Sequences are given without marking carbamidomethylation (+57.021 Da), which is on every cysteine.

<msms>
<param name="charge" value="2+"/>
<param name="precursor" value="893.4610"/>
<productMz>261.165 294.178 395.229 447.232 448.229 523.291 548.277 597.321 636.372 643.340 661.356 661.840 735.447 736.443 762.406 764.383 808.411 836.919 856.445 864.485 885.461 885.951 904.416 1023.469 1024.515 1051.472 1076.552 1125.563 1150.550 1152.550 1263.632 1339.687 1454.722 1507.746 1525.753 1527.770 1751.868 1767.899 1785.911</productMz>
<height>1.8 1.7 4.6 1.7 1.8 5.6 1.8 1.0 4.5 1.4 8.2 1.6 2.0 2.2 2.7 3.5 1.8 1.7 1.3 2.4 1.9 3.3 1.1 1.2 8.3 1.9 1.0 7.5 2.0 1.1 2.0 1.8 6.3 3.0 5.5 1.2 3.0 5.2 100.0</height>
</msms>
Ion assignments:
294.178	y2
395.229	y3
523.291	y4
636.372	y5
735.447	y6
864.485	y7
1024.515	y8
1125.563	y9
1339.687	y10
1454.722	y11
1525.753	y12
836.919	y13(2+)
661.356	b5
762.406	b6
1051.472	b8
1150.550	b9
1263.632	b10
661.840	y10-NH3(2+)
1507.746	y12-H2O
643.340	b5-H2O
904.416	b7-H2O
1785.911	precursor
Best candidate: LFADK[hydroxyisobutyryl]TCEVLQTFK
Chance of being right: 90%
Calculated mass: 1784.9019 Da | Backbone bonds with an ion: 12 of 13 | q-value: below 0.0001 | Observed mass: 1784.907 Da | Order taken from the database: F13-K14

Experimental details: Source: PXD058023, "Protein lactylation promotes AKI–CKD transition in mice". Source species: Mus musculus. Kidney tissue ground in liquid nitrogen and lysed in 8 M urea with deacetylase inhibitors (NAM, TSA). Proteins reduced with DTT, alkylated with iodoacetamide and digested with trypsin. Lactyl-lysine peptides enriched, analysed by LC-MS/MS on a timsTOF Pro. Conditions of this sample: material: kidney. The peptides come from proteins digested with trypsin. Data were collected on timsTOF Pro. Charge deconvolution was applied to those fragments whose charge was readable.